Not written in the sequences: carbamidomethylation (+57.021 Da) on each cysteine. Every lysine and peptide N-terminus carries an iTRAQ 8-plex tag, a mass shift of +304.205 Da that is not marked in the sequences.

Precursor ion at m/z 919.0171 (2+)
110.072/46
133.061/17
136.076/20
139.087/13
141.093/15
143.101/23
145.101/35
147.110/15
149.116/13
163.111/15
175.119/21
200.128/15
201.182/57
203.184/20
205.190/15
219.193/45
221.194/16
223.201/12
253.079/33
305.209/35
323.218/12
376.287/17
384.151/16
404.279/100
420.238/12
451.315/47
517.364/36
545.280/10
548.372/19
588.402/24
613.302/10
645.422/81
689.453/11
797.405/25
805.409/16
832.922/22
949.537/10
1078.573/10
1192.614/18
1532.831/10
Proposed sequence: VIATMEENPPK (99%)
Calculated mass: 1836.0276 Da; Explained intensity: 38%; Protein: Signal peptidase complex subunit 2 (C7M84_006251, A0A3R7PKZ7); Organism: Penaeus vannamei; Observed mass: 1836.020 Da; Order taken from the database: M5-E6
Annotation:
- 376.287: a1
- 404.279: b1
- 451.315: y1
- 517.364: b2
- 548.372: y2
- 588.402: b3
- 645.422: y3
- 689.453: b4
- 949.537: b6
- 1078.573: b7
- 1192.614: b8

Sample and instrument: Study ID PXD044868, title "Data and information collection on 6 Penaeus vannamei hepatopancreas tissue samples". Sampled organism(s): Penaeus vannamei. Conditions of this sample: material: hepatopancreas; treatment: white spot syndrome virus infection; time: 12 h post infection. Peptides were produced with trypsin as the protease. The spectra were recorded on Q Exactive HF.